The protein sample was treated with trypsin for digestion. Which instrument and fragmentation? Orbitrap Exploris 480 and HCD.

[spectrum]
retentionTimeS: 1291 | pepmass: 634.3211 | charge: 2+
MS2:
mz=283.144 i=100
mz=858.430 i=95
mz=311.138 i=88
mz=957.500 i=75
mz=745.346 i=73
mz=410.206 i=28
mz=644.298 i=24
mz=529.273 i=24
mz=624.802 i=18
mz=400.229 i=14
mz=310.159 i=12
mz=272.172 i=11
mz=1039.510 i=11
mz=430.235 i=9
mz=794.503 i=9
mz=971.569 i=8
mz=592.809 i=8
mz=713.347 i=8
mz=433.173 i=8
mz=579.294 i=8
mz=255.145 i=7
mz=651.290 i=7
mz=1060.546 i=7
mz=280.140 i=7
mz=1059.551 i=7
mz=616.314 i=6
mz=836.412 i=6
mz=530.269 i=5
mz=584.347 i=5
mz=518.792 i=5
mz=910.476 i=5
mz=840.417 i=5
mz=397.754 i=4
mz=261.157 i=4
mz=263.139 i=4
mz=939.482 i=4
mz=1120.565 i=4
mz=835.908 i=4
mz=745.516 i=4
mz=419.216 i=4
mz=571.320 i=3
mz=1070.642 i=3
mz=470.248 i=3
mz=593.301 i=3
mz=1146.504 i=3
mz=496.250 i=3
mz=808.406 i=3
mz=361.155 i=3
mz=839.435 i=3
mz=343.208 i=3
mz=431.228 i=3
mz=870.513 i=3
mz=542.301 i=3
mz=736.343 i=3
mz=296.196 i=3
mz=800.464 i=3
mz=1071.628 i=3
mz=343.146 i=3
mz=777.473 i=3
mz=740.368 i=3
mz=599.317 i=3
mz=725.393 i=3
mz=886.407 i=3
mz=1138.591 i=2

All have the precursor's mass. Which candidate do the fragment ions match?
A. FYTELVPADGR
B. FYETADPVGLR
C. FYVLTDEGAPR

Candidate C, FYVLTDEGAPR.

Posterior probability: 0.99
Peak assignments: 255.145: y(2)-NH3, 263.139: internal YV, 272.172: y(2), 283.144: a(2), 311.138: b(2), 343.208: y(3), 400.229: y(4), 410.206: b(3), 470.248: y(9)-H2O++, 529.273: y(5), 644.298: y(6), 745.346: y(7), 840.417: y(8)-H2O, 858.430: y(8), 939.482: y(9)-H2O, 957.500: y(9), 1120.565: y(10)